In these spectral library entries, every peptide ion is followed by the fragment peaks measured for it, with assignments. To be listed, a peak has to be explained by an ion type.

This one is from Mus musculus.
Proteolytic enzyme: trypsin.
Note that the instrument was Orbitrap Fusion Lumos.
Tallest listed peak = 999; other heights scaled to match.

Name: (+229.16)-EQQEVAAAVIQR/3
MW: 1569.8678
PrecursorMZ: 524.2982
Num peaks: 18
143.0820 115 int(AA)
158.0930 127 y1-NH3
175.1194 874 y1
230.1707 783 tag ion
242.1500 256 int(IQ)
359.2130 240 b1
399.2355 152 y3-NH3
416.2626 283 y3
487.2730 366 b2
515.3304 289 y4
586.3679 427 y5
587.3336 149 a3
615.3316 731 b3
657.4058 464 y6
716.3806 209 a4
728.4431 770 y7
744.3740 999 b4
843.4409 321 b5
ID confidence: 0.98